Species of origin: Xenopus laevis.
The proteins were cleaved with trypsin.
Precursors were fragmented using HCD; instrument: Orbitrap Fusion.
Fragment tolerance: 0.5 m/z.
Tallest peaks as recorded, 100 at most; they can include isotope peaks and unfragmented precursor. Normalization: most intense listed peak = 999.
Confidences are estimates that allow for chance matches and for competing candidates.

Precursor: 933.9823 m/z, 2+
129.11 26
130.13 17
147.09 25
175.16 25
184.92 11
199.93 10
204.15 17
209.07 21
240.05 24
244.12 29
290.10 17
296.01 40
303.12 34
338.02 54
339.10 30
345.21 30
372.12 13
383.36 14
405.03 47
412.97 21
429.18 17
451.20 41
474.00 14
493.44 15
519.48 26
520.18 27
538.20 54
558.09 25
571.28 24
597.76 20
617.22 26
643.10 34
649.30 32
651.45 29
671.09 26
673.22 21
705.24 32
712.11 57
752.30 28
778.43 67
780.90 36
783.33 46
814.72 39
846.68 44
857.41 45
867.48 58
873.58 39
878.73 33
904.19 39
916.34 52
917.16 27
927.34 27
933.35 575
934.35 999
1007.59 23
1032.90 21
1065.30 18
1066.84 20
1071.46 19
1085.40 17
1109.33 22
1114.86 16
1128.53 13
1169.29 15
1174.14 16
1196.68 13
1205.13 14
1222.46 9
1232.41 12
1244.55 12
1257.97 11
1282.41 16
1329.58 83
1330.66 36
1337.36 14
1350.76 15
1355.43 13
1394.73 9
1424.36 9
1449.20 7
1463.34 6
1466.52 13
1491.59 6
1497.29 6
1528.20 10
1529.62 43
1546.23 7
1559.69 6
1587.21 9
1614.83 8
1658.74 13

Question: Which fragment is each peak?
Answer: y1+ = 175.16, b2+ = 209.07, b3+ = 338.02, b4+ = 451.20, b5-H2O+ = 520.18, b5+ = 538.20, y5+ = 617.22, a12+ = 1222.46, y12+ = 1329.58, y12+ M+1 = 1330.66, b14+ = 1466.52, y14+ = 1529.62, y15+ = 1658.74

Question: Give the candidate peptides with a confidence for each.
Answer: AHELSPDDKAVSSEILR
Conf.: secure, 99%

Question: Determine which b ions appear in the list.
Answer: b2, b3, b4, b5 and b14.

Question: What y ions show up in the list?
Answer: y1, y5, y12, y14 and y15.

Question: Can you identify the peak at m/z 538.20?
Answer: m/z 538.20 is labelled b5+, which refers to the first 5 residues (AHELS), charge 1+.